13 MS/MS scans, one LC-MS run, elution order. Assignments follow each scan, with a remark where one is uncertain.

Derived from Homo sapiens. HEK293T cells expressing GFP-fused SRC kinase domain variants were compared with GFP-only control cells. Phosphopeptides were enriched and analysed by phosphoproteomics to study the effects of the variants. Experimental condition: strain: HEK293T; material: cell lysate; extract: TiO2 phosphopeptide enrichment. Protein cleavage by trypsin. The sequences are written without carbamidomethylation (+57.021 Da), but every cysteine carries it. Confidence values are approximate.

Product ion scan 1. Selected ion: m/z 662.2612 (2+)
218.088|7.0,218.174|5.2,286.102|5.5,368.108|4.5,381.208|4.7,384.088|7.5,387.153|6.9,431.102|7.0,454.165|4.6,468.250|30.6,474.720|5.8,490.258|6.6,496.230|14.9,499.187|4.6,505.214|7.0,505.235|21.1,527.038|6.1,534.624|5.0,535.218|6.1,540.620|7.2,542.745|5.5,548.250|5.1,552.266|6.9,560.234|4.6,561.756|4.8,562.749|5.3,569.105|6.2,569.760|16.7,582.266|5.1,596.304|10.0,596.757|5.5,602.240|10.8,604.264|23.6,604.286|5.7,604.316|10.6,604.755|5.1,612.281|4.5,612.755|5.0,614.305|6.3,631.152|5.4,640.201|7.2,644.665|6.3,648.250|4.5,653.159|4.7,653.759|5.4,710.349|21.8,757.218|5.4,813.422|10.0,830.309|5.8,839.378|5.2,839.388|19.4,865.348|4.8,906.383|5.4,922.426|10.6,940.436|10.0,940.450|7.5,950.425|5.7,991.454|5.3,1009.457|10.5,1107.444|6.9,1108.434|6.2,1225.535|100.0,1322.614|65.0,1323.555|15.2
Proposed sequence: SES(ph)TENQSYAK
ID confidence: 0.95
Could also be: none close
Calculated monoisotopic mass: 1322.5028 Da
Backbone bonds with an ion: 7 of 10
Protein: Erbin (ERBIN, Q96RT1)
Observed mass: 1322.508 Da
Residues the ladder does not order: S1-E2, Y9-K11
What each peak is:
mz,ion
381.208,y3
468.250,y4
596.304,y5
710.349,y6
839.388,y7
940.436,y8
1107.444,y9
384.088,b3
922.426,y8-H2O
1009.457,y9-H3PO4
505.235,y9-H3PO4++
569.760,y10-H3PO4++
286.102,b3-H3PO4
387.153,b4-H3PO4

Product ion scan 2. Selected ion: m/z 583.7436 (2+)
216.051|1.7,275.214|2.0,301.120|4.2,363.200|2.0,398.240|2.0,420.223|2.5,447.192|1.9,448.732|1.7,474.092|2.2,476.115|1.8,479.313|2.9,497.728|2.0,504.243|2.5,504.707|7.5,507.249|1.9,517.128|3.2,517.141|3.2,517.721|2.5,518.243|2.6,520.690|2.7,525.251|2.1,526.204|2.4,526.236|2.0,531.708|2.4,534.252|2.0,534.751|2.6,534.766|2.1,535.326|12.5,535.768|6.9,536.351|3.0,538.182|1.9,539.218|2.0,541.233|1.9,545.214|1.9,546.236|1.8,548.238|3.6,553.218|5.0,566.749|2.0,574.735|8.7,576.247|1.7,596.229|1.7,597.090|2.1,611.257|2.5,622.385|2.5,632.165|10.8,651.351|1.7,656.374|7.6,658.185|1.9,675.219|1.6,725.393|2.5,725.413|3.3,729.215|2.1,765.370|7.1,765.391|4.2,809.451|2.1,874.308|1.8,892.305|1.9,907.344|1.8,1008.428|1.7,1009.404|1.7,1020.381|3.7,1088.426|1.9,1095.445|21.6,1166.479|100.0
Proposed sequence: ASY(ph)DDPYKK
ID confidence: 0.99
Could also be: none close
Calculated monoisotopic mass: 1165.4693 Da
Backbone bonds with an ion: 7 of 8
Protein: RNA-binding protein 14 (RBM14, Q96PK6)
Observed mass: 1165.473 Da
Residues the ladder does not order: Y7-K8
What each peak is:
mz,ion
535.326,y4
765.370,y6
504.707,y7++
1095.445,y8
517.128,b4
632.165,b5
729.215,b6
1020.381,b8
539.218,y8-H2O++
534.751,p-H3PO4++
574.735,p-H2O++
1166.479,p
474.092,internal-Y(ph)DD

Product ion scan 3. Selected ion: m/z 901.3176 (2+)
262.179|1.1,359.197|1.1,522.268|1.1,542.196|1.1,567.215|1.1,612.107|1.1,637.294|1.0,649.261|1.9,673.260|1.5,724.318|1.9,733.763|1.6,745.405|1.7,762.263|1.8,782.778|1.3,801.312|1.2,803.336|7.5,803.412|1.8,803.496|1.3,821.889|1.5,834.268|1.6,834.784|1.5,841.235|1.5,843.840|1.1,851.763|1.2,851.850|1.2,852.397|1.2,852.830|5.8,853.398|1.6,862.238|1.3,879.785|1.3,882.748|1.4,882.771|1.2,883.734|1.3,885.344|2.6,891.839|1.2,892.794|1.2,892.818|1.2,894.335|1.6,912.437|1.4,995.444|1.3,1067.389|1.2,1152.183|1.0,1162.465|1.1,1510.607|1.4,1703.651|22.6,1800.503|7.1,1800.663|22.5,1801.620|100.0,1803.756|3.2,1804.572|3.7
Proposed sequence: DYGHS(ph)S(ph)SRDDYPSR
ID confidence: 0.55
Could also be: DYGHS(ph)SS(ph)RDDYPSR - 0.20; DYGHSS(ph)S(ph)RDDYPSR - 0.05
The doubt is over which residue is modified.
Observed mass: 1800.621 Da
What each peak is (first sequence):
mz,ion
359.197,y3
522.268,y4
637.294,y5
995.444,y8
1162.465,y9
733.763,y11++
762.263,y12++
834.784,y13-H2O++
542.196,b5-H3PO4
892.794,p-NH3++
1801.620,p

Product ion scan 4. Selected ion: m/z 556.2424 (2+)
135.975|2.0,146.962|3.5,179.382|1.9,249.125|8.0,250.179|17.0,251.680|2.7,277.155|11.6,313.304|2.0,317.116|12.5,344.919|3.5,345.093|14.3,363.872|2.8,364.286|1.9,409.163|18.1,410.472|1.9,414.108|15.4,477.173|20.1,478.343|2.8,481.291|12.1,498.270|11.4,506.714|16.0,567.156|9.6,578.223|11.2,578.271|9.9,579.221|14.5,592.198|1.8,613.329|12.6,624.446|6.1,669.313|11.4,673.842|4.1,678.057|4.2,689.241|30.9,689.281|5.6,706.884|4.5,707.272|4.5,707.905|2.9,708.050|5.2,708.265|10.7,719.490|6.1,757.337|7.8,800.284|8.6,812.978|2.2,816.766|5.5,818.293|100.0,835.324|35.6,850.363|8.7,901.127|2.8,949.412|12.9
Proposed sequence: YLQETY(ph)SK
ID confidence: 0.98
Could also be: none close
Calculated monoisotopic mass: 1110.4635 Da
Backbone bonds with an ion: 4 of 7
Protein: Ubiquitin-conjugating enzyme E2 C (UBE2C, O00762)
Observed mass: 1110.470 Da
Residues the ladder does not order: Y1-L2, Y6-K8
What each peak is:
mz,ion
477.173,y3
578.223,y4
707.272,y5
835.324,y6
277.155,b2
818.293,y6-NH3
409.163,y6-H2O++

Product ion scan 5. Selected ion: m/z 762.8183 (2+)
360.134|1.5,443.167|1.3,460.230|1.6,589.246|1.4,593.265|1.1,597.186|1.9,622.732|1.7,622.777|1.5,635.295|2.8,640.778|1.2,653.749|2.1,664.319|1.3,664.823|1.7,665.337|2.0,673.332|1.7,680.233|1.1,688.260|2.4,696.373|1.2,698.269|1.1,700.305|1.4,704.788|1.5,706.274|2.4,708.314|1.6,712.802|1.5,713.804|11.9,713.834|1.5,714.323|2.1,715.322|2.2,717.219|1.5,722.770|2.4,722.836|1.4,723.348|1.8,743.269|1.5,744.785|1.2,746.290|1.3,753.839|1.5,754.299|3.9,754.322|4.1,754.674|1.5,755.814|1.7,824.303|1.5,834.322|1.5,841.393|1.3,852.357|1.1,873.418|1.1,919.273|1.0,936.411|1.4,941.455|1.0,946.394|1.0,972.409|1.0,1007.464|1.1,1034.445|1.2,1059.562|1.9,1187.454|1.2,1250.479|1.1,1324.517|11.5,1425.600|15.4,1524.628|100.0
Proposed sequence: ISHQNY(ph)IAY(ph)QK
ID confidence: 0.90
Could also be: none close
Calculated monoisotopic mass: 1523.6211 Da
Backbone bonds with an ion: 5 of 10
Protein: Ubiquitin carboxyl-terminal hydrolase 48 (USP48, Q86UV5)
Observed mass: 1523.622 Da
Residues the ladder does not order: Q4-I7, A8-Y9, Q10-K11
What each peak is:
mz,ion
589.246,y4
1187.454,y8
1324.517,y9
706.274,y10++
936.411,b7
1250.479,b9
713.834,p-H3PO4++
754.299,p-NH3++

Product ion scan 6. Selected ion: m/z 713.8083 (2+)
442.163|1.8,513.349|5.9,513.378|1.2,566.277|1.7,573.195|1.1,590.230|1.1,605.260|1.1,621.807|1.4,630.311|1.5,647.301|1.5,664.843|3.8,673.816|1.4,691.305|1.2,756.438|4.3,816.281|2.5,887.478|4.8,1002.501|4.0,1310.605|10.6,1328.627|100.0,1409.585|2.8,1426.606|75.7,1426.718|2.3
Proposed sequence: S(ph)QEDMNEPLKR
ID confidence: 0.90
Could also be: none close
Calculated monoisotopic mass: 1425.5959 Da
Backbone bonds with an ion: 6 of 10
Protein: CLIP-associating protein 2 (CLASP2, O75122)
Observed mass: 1425.602 Da
Residues the ladder does not order: N6-E7, P8-R11
What each peak is:
mz,ion
513.349,y4
756.438,y6
887.478,y7
1002.501,y8
566.277,y9++
630.311,y10++
442.163,b4-H3PO4
573.195,b5-H3PO4
816.281,b7-H3PO4
1426.606,p

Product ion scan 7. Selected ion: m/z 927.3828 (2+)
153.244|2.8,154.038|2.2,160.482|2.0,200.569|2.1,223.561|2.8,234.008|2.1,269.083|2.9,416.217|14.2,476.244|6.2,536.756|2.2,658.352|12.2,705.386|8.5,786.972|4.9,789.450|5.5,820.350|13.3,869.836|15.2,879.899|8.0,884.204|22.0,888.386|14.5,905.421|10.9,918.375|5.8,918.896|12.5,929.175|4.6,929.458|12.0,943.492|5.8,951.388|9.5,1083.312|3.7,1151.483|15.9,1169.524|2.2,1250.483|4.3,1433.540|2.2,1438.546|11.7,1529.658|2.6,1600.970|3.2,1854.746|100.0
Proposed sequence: SQTVECTVTY(ph)ESDVR
ID confidence: 0.25
Could also be: SQTVECTVT(ph)YESDVR - 0.20; SQTVECT(ph)VTYESDVR - 0.10
The doubt is over which residue is modified.
Observed mass: 1852.751 Da
What each peak is (first sequence):
mz,ion
476.244,y4
1438.546,y11
416.217,b4
905.421,b8
888.386,b8-NH3
918.375,p-H2O++

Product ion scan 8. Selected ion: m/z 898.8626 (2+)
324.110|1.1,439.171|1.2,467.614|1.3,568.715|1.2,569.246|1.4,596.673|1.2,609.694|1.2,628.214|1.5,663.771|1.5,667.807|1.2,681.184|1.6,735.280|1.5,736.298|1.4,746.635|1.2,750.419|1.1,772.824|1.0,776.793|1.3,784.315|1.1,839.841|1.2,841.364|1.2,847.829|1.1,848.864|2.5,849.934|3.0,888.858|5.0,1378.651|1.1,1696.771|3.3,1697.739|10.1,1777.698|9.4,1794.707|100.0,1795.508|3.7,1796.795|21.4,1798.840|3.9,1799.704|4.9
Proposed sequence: DHS(ph)PTPSVFNSDEER
ID confidence: 0.20
Could also be: DHSPTPSVFNS(ph)DEER - 0.20; DHSPTPS(ph)VFNSDEER - 0.10; DHSPT(ph)PSVFNSDEER - 0.10
The doubt is over which residue is modified.
Observed mass: 1795.711 Da
What each peak is (first sequence):
mz,ion
772.824,y13++

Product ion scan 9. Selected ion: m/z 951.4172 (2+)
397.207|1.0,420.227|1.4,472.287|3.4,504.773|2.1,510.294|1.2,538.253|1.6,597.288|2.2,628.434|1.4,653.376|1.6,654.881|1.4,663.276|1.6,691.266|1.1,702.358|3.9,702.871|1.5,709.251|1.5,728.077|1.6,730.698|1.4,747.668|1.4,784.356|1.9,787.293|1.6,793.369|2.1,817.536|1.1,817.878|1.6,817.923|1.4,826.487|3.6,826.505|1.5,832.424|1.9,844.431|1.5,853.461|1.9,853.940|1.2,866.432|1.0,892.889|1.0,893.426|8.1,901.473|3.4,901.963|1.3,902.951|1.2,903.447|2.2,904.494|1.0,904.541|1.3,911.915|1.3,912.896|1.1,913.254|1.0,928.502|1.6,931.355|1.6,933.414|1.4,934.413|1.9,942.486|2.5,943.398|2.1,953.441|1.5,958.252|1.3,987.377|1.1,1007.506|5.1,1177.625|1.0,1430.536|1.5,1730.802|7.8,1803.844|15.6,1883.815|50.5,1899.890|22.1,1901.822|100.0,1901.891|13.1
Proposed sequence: EMGT(ph)PLADT(ph)PTRPVTR
ID confidence: 0.85
Could also be: EMGT(ph)PLADTPT(ph)RPVTR - 0.05
The doubt is over which residue is modified.
Calculated monoisotopic mass: 1900.8155 Da
Backbone bonds with an ion: 5 of 15
Protein: Dihydropyrimidinase-related protein 5 (DPYSL5, Q9BPU6)
Observed mass: 1900.820 Da
Residues the ladder does not order: E1-T4, P5-L6, A7-D8, P10-R12, P13-R16
What each peak is (first sequence):
mz,ion
472.287,y4
826.487,y7
1007.506,y8
597.288,y10++
702.358,y12++
709.251,b6
1430.536,b12
653.376,y12-H3PO4++
784.356,y13-NH3++
1901.822,p

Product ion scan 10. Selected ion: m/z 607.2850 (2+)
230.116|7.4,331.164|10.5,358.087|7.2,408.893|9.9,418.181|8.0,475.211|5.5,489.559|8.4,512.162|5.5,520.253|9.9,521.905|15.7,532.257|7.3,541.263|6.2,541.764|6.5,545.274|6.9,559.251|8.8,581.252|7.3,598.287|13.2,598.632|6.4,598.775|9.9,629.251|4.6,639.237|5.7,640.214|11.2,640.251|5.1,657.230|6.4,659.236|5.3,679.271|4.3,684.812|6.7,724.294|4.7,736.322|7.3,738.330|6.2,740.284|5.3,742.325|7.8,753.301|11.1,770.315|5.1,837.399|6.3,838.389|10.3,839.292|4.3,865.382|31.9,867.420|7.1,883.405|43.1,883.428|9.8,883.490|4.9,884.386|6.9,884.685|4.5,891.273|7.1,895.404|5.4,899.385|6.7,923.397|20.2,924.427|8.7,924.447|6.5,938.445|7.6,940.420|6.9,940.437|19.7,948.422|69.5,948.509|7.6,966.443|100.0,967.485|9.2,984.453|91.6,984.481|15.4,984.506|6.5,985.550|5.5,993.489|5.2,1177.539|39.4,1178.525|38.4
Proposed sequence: QTTITS(ph)HFAK
ID confidence: 0.65
Could also be: QTTIT(ph)SHFAK - 0.20
The doubt is over which residue is modified.
Protein: DNA (cytosine-5)-methyltransferase 1 (DNMT1, P26358)
Observed mass: 1212.555 Da
What each peak is (first sequence):
mz,ion
770.315,y6
883.405,y7
984.453,y8
230.116,b2
331.164,b3
753.301,y6-NH3
865.382,y7-H2O
966.443,y8-H2O
598.287,p-H2O++
598.775,p-NH3++

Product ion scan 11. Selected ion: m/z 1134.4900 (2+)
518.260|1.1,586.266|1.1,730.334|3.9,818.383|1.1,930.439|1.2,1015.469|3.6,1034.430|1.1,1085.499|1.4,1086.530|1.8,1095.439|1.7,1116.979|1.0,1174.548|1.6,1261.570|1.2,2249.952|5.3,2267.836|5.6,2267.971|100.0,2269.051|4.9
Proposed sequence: SLSNSNPDISGTPTS(ph)PDDEVR
ID confidence: 0.65
Could also be: SLSNSNPDISGTPT(ph)SPDDEVR - 0.10
The doubt is over which residue is modified.
Observed mass: 2266.965 Da
What each peak is (first sequence):
mz,ion
518.260,y4
730.334,y6
1095.439,y9
1034.430,y19++
1015.469,b10
1085.499,p-H3PO4++
2267.971,p

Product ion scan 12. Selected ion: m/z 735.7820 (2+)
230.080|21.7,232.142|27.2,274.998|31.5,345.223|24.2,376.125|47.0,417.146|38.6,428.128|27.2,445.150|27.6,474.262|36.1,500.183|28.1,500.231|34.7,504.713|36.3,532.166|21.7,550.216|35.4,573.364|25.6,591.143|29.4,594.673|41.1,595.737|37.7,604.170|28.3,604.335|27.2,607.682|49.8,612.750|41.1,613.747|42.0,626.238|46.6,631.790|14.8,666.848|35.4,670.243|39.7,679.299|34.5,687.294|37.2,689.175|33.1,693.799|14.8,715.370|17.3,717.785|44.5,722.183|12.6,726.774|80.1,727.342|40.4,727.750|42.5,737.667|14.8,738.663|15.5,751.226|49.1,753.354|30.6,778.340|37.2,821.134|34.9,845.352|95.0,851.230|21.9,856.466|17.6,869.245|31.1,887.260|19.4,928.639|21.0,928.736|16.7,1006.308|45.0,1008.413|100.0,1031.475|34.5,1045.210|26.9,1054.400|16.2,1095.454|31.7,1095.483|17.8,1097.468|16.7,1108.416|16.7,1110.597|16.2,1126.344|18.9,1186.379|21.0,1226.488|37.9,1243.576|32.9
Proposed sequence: DMESYY(ph)QEIGR
ID confidence: 0.99
Could also be: none close
Calculated monoisotopic mass: 1469.5534 Da
Backbone bonds with an ion: 8 of 10
Protein: Bifunctional 3'-5' exonuclease/ATP-dependent helicase WRN (WRN, Q14191)
Observed mass: 1469.549 Da
Residues the ladder does not order: D1-M2, G10-R11
What each peak is:
mz,ion
232.142,y2
345.223,y3
474.262,y4
845.352,y6
1008.413,y7
504.713,y7++
1095.454,y8
612.750,y9++
376.125,b3
869.245,b6
1126.344,b8
851.230,b6-H2O
726.774,p-H2O++

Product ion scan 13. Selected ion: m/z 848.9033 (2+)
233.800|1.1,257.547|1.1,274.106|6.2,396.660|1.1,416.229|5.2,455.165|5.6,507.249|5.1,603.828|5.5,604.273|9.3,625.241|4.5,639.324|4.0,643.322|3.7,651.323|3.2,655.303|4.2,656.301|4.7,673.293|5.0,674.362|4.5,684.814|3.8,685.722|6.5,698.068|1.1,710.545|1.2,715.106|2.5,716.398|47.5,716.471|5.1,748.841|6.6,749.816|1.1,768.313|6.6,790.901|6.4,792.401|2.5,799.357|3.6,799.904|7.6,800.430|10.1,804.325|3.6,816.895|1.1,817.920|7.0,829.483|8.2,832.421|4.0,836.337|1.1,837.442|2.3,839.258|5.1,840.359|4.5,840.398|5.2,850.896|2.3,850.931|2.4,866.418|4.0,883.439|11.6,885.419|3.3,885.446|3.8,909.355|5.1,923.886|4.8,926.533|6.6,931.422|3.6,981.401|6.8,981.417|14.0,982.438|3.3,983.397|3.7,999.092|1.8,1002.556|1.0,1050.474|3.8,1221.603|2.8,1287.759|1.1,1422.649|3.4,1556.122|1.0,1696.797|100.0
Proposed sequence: LSQM(ox)QS(ph)PIPLTETR
ID confidence: 0.99
Could also be: none close
Calculated monoisotopic mass: 1695.7903 Da
Backbone bonds with an ion: 7 of 13
Protein: Cytoplasmic tRNA 2-thiolation protein 2 (CTU2, Q2VPK5)
Observed mass: 1695.792 Da
Residues the ladder does not order: L1-S2, P9-R14
What each peak is:
mz,ion
716.398,y6
829.483,y7
926.533,y8
1221.603,y10
684.814,y11++
748.841,y12++
604.273,b5
981.417,b8
673.293,b6-H3PO4
883.439,b8-H3PO4
799.904,p-H3PO4++
840.398,p-NH3++
1696.797,p